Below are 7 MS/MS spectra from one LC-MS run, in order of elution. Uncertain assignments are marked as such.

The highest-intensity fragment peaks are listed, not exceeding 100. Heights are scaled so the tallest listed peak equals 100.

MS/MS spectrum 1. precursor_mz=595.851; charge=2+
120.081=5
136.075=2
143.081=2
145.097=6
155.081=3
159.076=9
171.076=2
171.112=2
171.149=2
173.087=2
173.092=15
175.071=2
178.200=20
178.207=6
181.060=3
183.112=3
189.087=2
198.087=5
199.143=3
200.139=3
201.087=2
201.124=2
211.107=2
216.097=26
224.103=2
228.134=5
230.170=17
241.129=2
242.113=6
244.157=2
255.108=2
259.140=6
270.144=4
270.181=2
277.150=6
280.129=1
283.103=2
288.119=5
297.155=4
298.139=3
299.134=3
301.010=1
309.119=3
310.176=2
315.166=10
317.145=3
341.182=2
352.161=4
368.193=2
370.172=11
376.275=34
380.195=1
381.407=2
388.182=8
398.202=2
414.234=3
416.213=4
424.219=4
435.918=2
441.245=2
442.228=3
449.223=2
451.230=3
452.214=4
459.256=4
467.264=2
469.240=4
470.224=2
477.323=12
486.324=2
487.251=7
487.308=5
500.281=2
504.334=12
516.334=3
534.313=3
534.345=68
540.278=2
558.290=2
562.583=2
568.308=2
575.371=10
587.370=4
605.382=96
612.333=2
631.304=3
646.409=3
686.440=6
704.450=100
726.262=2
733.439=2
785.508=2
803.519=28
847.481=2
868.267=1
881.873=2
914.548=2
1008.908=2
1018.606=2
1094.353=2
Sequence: ATSQVVAGTK[TMT6plex]
Probability: 99%
Modified residues: a TMT 6/10/11-plex tag on K10 | Calculated monoisotopic mass: 1189.6869 Da | Intensity explained: 74% | Bonds covered: 7 of 9 | Protein: Kininogen-1 (Kng1, O08677) | Location: 306-315
Annotated peaks:
ion	m/z
y5	704.450
y4	605.382
y3	534.345
y1	376.275
y6	803.519
int(SQ)	216.097
cleaved tag	230.170
b2	173.092
y2	477.323
b4-H2O	370.172
int(SQV)	315.166
int(GT)	159.076
b4	388.182
b5	487.251
y5-H2O	686.440
b3-H2O	242.113
a2	145.097
int(SQ-H2O)	198.087
int(QV)	228.134
y4-H2O	587.370
b5-H2O	469.240
int(SQV-H2O)	297.155
a5	459.256
int(TSQV)	416.213
int(TSQ)	317.145
y3-H2O	516.334
int(VV)	199.143
int(TSQ-H2O)	299.134
int(SQVV)	414.234
int(QV-CO)	200.139
b2-H2O	155.081
int(TS-H2O)	171.076
y7-NH3	914.548
int(TS)	189.087
int(VA)	171.112
y6-H2O	785.508
int(VV-CO)	171.149
b5-NH3	470.224
y8	1018.606
b6-H2O	568.308
int(VVA)	270.181

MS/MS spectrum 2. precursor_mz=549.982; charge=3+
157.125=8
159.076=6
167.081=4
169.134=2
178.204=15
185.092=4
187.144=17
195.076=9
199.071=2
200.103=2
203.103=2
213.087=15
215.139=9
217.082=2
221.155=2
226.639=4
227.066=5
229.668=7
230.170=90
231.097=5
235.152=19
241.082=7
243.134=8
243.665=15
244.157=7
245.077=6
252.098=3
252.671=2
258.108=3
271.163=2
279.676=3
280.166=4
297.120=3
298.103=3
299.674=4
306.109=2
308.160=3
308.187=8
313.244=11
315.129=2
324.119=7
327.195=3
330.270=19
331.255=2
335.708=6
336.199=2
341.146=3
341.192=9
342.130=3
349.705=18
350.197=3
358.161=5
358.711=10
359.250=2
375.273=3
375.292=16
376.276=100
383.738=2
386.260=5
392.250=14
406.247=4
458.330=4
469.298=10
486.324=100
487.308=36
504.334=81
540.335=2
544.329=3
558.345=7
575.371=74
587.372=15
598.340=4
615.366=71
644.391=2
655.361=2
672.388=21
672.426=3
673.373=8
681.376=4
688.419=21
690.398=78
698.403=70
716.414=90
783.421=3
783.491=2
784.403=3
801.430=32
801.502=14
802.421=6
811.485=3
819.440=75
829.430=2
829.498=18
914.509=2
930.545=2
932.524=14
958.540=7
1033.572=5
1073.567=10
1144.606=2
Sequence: K[TMT6plex]QETIEDAQK[TMT6plex]
Probability: 85%
Also possible: [TMT6plex]-KQETIEDAQK[TMT6plex] 10%
Modified residues: a TMT 6/10/11-plex tag on K1 and a TMT 6/10/11-plex tag on K10 | Calculated monoisotopic mass: 1646.9245 Da | Intensity explained: 86% | Bonds covered: 8 of 9 | Protein: Caspase-8 (Casp8, O89110) | Location: 34-43
Annotated peaks, taking the likeliest candidate:
ion	m/z
y1	376.276
b2	486.324
cleaved tag	230.170
b4	716.414
y2	504.334
y4	690.398
y5	819.440
y3	575.371
b3	615.366
b4-H2O	698.403
y2-NH3	487.308
y5-H2O	801.430
y4-H2O	672.388
a4	688.419
a1	330.270
b2-NH3++	235.152
b4-H2O++	349.705
b5	829.498
int(TI-CO)	187.144
b2++	243.665
a3	587.372
int(ET-H2O)	213.087
a5	801.502
y6	932.524
b4++	358.711
b7	1073.567
b2-NH3	469.298
int(TI)	215.139
b3++	308.187
int(IE)	243.134
y4-NH3	673.373
y2-NH3++	244.157
y3-NH3	558.345
b6	958.540
int(ED)	245.077
y5-NH3	802.421
int(ET)	231.097
int(ED-H2O)	227.066
y7	1033.572
int(IED)	358.161
b5-H2O++	406.247
a2	458.330
b3-NH3++	299.674
b3-NH3	598.340
y3-NH3++	279.676
b5-H2O	811.485
int(QE)	258.108
b4-NH3++	350.197
y2++	252.671
a6	930.545
b8	1144.606
int(AQ)	200.103
y1-NH3	359.250
int(ET-CO)	203.103
y6-H2O	914.509
int(DAQ)	315.129
int(ED-CO)	217.082

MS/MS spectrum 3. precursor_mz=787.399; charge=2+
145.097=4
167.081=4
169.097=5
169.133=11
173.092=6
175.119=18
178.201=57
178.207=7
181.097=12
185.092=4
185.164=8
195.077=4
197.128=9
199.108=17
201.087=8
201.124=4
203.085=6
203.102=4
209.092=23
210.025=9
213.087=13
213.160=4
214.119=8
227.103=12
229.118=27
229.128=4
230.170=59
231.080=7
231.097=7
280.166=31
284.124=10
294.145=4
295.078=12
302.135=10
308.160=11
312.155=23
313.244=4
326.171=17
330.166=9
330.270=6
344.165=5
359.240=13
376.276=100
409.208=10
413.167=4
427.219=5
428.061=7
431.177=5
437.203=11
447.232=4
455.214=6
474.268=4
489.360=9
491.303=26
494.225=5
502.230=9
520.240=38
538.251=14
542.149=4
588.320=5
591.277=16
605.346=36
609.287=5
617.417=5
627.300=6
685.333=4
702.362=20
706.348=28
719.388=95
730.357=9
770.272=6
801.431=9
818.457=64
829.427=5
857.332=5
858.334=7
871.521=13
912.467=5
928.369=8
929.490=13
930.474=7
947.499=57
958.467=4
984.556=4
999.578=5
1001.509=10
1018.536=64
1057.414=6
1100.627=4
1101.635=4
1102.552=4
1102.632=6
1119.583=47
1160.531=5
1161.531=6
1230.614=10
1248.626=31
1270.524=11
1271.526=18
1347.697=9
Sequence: EPVETAEVNNDK[TMT6plex]
Probability: 99%
Modified residues: a TMT 6/10/11-plex tag on K12 | Calculated monoisotopic mass: 1572.7834 Da | Intensity explained: 66% | Bonds covered: 10 of 11 | Protein: Anamorsin (Ciapin1, Q8WTY4) | Location: 97-108
Annotated peaks:
ion	m/z
y1	376.276
y4	719.388
y7	1018.536
y5	818.457
cleaved tag	230.170
y6	947.499
y8	1119.583
y3	605.346
y9	1248.626
int(VE)	229.118
y2	491.303
b2-H2O	209.092
int(VET-H2O)	312.155
y4-NH3	702.362
b3	326.171
a2	199.108
b5-H2O	538.251
y6-H2O	929.490
int(ET-H2O)	213.087
b2	227.103
int(PV-CO)	169.133
b3-H2O	308.160
b4-H2O	437.203
y7-NH3	1001.509
y9-H2O	1230.614
int(ETA-H2O)	284.124
int(ETA)	302.135
int(VET)	330.166
y10	1347.697
y5-NH3	801.431
int(PV)	197.128
int(AE)	201.087
int(VN)	214.119
int(ET)	231.097
y6-NH3	930.474
b6	627.300
int(TA)	173.092
b4	455.214
y3-NH3	588.320
int(ETAE)	431.177
b6-H2O	609.287
a4	427.219
int(VE-CO)	201.124
int(TA-CO)	145.097
y8-NH3	1102.552
int(ET-CO)	203.102

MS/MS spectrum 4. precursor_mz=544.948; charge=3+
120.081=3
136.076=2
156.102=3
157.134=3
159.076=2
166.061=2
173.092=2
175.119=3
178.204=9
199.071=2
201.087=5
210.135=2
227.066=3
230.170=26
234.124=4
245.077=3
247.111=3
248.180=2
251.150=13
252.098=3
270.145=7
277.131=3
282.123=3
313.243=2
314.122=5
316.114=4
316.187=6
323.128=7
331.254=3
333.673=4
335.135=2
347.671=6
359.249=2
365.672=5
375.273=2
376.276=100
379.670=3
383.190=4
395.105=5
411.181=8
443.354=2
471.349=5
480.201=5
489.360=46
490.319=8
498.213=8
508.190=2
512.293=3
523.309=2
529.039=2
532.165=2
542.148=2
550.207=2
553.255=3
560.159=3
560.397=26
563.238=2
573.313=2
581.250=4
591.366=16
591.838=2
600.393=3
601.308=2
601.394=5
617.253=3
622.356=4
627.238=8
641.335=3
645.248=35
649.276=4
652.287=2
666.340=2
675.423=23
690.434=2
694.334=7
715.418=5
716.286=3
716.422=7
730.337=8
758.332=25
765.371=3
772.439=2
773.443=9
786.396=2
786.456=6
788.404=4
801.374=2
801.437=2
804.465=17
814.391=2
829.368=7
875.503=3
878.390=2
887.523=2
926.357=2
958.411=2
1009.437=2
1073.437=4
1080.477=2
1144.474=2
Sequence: LHC[Carbamidomethyl]SM[Oxidation]LAEDAIK[TMT6plex]
Probability: 99%
Modified residues: carbamidomethylation on C3, oxidation on M5 and a TMT 6/10/11-plex tag on K12 | Calculated monoisotopic mass: 1631.8214 Da | Intensity explained: 69% | Bonds covered: 10 of 11 | Protein: Iron-sulfur cluster assembly enzyme ISCU (Iscu, Q9D7P6) | Location: 137-148
Annotated peaks:
ion	m/z
y1	376.276
y2	489.360
b5	645.248
y3	560.397
cleaved tag	230.170
b6	758.332
y4	675.423
y5	804.465
b2	251.150
a6	730.337
b4	498.213
b5-H2O	627.238
b3	411.181
b7	829.368
b6-CH4SO	694.334
b5++	323.128
y5-H2O	786.456
int(C[Carbamidomethyl]SM[Oxidation])	395.105
int(AE)	201.087
b5-H2O++	314.122
b4-H2O	480.201
y2-H2O	471.349
b5-CH4SO	581.250
b9	1073.437
int(AED)	316.114
int(ED-H2O)	227.066
int(ED)	245.077
a5	617.253
y6	875.503
b6++	379.670
b7-CH4SO	765.371
b9-CH4SO	1009.437
int(AE-CO)	173.092
int(HC[Carbamidomethyl]SM[Oxidation])	532.165
a7	801.374
int(C[Carbamidomethyl]SM[Oxidation]L)	508.190
y1-NH3	359.249
b10	1144.474
b8	958.411
b10-CH4SO	1080.477

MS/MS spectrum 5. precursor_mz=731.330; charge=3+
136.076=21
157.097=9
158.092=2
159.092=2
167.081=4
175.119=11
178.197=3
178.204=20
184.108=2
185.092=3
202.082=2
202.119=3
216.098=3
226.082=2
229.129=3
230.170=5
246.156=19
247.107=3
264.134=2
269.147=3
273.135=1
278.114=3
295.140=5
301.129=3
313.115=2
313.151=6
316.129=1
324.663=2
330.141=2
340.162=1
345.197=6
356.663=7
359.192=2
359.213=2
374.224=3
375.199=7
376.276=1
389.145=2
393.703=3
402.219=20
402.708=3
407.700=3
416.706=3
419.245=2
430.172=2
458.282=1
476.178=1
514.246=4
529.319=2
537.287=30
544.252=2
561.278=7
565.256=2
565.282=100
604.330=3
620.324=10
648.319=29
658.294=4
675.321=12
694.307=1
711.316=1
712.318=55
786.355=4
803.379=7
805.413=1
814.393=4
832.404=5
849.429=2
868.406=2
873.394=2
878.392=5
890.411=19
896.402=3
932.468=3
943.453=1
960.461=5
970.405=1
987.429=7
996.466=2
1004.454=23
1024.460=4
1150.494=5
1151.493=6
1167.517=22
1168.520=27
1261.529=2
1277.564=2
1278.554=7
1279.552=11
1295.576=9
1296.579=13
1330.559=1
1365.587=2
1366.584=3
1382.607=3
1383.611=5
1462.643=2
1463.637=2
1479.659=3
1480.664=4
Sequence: [TMT6plex]-DGYM[Oxidation]PSQYNSQNWEAR as its M+1 isotope
Probability: 99%
Modified residues: a TMT 6/10/11-plex tag on the N-terminus and oxidation on M4 | Calculated monoisotopic mass: 2189.9639 Da | Intensity explained: 84% | Bonds covered: 15 of 15
Annotated peaks:
ion	m/z
b3	565.282
b4	712.318
a3	537.287
b4-CH4SO	648.319
y9 M+1	1168.520
y8	1004.454
y9	1167.517
immonium Y	136.076
b2	402.219
y7	890.411
y2	246.156
y10 M+1	1296.579
y5	675.321
y1	175.119
y10-NH3 M+1	1279.552
int(PS-CO)	157.097
y10	1295.576
y10-NH3	1278.554
y8-NH3	987.429
y3	375.199
y4	561.278
y6	803.379
y9-NH3 M+1	1151.493
b1	345.197
int(PSQ)	313.151
b7-CH4SO	960.461
cleaved tag	230.170
b6-CH4SO	832.404
b6-H2O	878.392
y9-NH3	1150.494
int(PSQ-H2O)	295.140
y11 M+1	1383.611
b7	1024.460
y12 M+1	1480.664
y5-NH3	658.294
y6-NH3	786.355
int(PS-H2O)	167.081
int(SQ)	216.098
b6	896.402
int(PS)	185.092
y11	1382.607
a2	374.224
y11-NH3 M+1	1366.584
int(NW)	301.129
y2-NH3	229.129
y12	1479.659
int(YN)	278.114
immonium W	159.092
y11-NH3	1365.587
y12-NH3 M+1	1463.637
y1-NH3	158.092
int(NSQ)	330.141
y4-NH3	544.252
y12-NH3	1462.643
int(NWE)	430.172
a6	868.406
a7	996.466
int(NS)	202.082
y10-H2O	1277.564
b4-H2O	694.307
int(NW-CO)	273.135
int(WE)	316.129

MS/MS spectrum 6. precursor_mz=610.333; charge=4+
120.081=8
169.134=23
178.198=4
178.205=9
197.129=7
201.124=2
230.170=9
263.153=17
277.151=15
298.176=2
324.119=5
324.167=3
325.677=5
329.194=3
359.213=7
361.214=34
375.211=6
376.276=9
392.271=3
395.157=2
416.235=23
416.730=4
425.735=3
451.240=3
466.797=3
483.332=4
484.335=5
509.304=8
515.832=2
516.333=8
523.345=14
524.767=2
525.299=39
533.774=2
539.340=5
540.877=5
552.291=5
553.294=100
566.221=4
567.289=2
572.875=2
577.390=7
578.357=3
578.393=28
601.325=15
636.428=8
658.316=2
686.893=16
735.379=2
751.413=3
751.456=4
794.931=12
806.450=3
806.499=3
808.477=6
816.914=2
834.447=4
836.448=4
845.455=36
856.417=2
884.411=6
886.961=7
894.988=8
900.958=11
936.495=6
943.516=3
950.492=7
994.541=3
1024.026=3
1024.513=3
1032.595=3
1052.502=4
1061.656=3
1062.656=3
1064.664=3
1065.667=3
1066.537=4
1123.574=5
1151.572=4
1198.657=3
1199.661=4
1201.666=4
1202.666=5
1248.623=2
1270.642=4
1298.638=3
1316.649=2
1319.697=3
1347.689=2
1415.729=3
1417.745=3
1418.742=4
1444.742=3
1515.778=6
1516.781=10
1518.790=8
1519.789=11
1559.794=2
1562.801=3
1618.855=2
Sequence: unassigned

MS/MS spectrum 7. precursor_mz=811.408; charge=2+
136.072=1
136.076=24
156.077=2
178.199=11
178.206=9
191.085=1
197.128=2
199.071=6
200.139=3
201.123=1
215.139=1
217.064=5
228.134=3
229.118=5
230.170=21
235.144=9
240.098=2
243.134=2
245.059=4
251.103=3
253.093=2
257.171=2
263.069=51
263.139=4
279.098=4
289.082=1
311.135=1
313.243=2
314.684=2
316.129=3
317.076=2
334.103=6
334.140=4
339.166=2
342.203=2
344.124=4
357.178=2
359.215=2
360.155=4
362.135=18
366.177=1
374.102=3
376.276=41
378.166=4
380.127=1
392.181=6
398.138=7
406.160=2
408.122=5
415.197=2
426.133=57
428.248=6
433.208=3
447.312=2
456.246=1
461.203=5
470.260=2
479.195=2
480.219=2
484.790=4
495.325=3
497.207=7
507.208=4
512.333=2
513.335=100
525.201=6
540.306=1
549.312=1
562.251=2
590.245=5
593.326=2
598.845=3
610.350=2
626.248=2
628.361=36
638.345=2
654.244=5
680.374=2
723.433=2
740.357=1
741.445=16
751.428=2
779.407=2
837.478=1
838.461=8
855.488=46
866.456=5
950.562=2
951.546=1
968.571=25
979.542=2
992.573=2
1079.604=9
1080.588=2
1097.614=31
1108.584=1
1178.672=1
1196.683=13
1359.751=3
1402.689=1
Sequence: M[Oxidation]DYVEINIDHK[TMT6plex]
Probability: 99%
Modified residues: oxidation on M1 and a TMT 6/10/11-plex tag on K11 | Calculated monoisotopic mass: 1620.8020 Da | Intensity explained: 86% | Bonds covered: 9 of 10 | Protein: Vigilin (Hdlbp, Q8VDJ3) | Location: 435-445
Annotated peaks:
ion	m/z
y2	513.335
b3	426.133
b2	263.069
y5	855.488
y1	376.276
y3	628.361
y7	1097.614
y6	968.571
immonium Y	136.076
cleaved tag	230.170
b3-CH4SO	362.135
y4	741.445
y8	1196.683
y7-H2O	1079.604
int(YV-CO)	235.144
y5-NH3	838.461
a4	497.207
a3	398.138
b4	525.201
b2-CH4SO	199.071
int(YVE)	392.181
y5++	428.248
b3-H2O	408.122
b5-CH4SO	590.245
int(VE)	229.118
b5	654.244
b4-CH4SO	461.203
y6++	484.790
b2-H2O	245.059
int(DYVE)	507.208
int(YV)	263.139
int(DYV)	378.166
int(DY)	279.098
int(IN-CO)	200.139
y9	1359.751
int(IN)	228.134
y8++	598.845
y2-H2O	495.325
int(DY-CO)	251.103
y3-H2O	610.350
a5	626.248
y6-H2O	950.562
int(EIN-H2O)	339.166
y4-H2O	723.433
int(EI)	243.134
int(EIN)	357.178
int(EINI)	470.260
precursor-CH4SO++	779.407
y7-NH3	1080.588
int(DH)	253.093
int(NIDH)	480.219
int(VEI)	342.203
y9++	680.374
y8-H2O	1178.672
y7++	549.312
int(EI-CO)	215.139
int(VE-CO)	201.123
int(IDH)	366.177
y6-NH3	951.546
y7-H2O++	540.306
int(VEIN)	456.246
y5-H2O	837.478

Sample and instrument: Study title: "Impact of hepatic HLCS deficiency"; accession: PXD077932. The material is from Mus musculus. Sample conditions: run type: fraction series; material: liver; genotype: Hlcs floxed; time: 24 h fasted; tmt mix: eGFP-injected control and iCre-injected Hlcs liver knockout; fraction: 11. Proteolysis was carried out with trypsin. Run on Orbitrap Fusion Lumos, fragmented with HCD.